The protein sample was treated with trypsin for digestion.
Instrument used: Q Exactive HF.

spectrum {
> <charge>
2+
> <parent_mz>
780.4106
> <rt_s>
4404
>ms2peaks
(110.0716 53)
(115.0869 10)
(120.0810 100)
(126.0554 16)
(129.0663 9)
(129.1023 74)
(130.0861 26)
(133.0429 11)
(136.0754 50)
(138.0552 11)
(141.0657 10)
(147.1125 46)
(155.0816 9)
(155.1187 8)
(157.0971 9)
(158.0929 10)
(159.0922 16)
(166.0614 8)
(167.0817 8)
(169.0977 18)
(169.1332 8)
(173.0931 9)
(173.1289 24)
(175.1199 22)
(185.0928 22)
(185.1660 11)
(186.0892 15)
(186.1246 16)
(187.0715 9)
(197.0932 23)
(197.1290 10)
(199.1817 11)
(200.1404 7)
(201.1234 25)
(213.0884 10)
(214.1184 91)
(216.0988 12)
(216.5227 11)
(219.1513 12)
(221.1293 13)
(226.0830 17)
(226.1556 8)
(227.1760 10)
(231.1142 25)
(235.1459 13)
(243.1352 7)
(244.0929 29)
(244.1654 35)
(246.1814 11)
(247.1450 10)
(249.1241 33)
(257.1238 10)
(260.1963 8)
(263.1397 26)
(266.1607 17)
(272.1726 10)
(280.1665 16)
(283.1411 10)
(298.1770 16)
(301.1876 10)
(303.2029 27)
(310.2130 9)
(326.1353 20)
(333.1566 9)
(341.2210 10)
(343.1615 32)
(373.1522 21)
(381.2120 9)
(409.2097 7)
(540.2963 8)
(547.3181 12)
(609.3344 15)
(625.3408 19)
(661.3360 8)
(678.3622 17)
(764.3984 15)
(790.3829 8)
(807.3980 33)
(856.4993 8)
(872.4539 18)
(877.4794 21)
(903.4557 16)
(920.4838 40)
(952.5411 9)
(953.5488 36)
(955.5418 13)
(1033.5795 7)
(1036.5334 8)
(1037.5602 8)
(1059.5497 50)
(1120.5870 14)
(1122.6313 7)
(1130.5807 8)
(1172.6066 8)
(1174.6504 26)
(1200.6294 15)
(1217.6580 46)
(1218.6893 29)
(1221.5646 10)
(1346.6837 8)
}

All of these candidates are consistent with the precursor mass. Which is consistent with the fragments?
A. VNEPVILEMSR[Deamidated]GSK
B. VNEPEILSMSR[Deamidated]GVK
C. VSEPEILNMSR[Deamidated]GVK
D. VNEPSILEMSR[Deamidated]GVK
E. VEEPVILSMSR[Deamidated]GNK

Option D. Matching b and y ions: 7 for A, 11 for B, 5 for C, 14 for D and 1 for E.

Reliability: good, 85%
Peak annotations: y1-H2O at 129.1023; y1-NH3 at 130.0861; y1 at 147.1125; a2 at 186.1246; b2-NH3 at 197.0932; b2 at 214.1184; y2 at 246.1814; internal-PSI-H2O at 280.1665; internal-PSI at 298.1770; y3 at 303.2029; b3-NH3 at 326.1353; b3 at 343.1615; y5 at 547.3181; y11++ at 609.3344; y6-NH3 at 661.3360; y6 at 678.3622; y7-NH3 at 790.3829; y7 at 807.3980; y8-NH3 at 903.4557; y8 at 920.4838; y9 at 1033.5795; y10 at 1120.5870; y11-NH3 at 1200.6294; y11 at 1217.6580; y12 at 1346.6837